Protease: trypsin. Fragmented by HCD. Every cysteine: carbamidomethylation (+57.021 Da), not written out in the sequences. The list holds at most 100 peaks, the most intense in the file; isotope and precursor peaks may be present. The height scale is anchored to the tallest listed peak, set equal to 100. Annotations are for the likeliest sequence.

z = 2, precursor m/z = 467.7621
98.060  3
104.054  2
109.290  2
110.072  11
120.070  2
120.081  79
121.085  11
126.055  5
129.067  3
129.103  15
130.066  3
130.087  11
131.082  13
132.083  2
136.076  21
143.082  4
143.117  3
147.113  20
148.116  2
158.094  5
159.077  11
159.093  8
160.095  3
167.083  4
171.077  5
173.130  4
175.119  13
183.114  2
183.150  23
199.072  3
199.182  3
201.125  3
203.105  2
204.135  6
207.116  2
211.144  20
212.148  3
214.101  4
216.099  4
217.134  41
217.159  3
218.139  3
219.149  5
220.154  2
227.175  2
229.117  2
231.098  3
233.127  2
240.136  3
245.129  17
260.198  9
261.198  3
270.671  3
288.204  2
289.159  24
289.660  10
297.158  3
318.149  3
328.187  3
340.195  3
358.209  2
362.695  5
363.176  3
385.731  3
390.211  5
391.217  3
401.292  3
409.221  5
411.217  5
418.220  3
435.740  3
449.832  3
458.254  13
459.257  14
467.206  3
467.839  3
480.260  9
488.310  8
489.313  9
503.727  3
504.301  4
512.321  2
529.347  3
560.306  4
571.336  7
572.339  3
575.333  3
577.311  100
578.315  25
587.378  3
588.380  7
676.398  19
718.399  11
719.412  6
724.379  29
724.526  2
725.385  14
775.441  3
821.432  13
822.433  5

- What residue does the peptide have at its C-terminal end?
  Arginine, R.

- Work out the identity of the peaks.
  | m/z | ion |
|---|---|
| 175.119 | y1 +R |
| 409.221 | y3 +SF |
| 480.260 | y4 +A |
| 577.311 | y5 +P |
| 289.159 | y5++ |
| 724.379 | y6 +F |
| 362.695 | y6++ |
| 821.432 | y7 +P |
| 411.217 | y7++ |
| 211.144 | b2 +LP |
| 358.209 | b3 +F |
| 158.094 | y1-NH3 |
| 183.150 | a2 |
| 131.082 | int AS-CO |
| 159.077 | int AS |
| 217.134 | int PF-CO |
| 245.129 | int PF |
| 120.081 | imm(F) |
| 121.085 | imm(F) 13C |
| 212.148 | b2 13C |
| 218.139 | int PF-CO 13C |
| 289.660 | y5++ 13C |
| 578.315 | y5 13C |
| 725.385 | y6 13C |
| 822.433 | y7 13C |

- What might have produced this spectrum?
  LPFPASFR
Match confidence: 0.99